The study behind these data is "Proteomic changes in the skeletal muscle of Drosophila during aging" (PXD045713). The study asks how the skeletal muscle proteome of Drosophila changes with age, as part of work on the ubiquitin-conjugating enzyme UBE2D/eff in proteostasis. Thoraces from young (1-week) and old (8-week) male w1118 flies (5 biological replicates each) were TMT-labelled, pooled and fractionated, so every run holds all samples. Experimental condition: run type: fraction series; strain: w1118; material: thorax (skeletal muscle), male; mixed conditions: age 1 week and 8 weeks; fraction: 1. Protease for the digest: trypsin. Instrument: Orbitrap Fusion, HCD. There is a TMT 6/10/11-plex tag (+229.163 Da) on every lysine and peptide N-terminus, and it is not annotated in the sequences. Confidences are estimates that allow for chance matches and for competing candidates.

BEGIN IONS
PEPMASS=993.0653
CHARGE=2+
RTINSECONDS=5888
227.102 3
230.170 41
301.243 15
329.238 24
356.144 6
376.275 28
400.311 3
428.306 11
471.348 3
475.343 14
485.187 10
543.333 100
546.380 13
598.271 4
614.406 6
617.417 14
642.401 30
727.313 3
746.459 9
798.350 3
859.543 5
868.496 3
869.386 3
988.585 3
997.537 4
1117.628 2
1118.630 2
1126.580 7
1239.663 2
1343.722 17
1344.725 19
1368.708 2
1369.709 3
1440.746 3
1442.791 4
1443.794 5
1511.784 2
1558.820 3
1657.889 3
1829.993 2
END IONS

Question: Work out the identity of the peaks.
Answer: 227.102 (internal PE) | 230.170 (whole tag) | 301.243 (a1) | 329.238 (b1) | 356.144 (internal PEE) | 376.275 (y1) | 400.311 (a2) | 428.306 (b2) | 475.343 (y2) | 485.187 (internal PEEE) | 543.333 (b3) | 546.380 (y3) | 598.271 (internal PEEEI) | 614.406 (a4) | 617.417 (y4) | 642.401 (b4) | 727.313 (internal PEEEIE) | 746.459 (y5) | 859.543 (y6) | 868.496 (b6) | 988.585 (y7) | 997.537 (b7) | 1117.628 (y8) | 1118.630 (y8 M+1) | 1126.580 (b8) | 1239.663 (b9) | 1343.722 (y10) | 1344.725 (y10 M+1) | 1368.708 (b10) | 1369.709 (b10 M+1) | 1442.791 (y11) | 1443.794 (y11 M+1)

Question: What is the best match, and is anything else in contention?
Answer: VVDVPEEEIEAAVK
ID confidence: high, 99%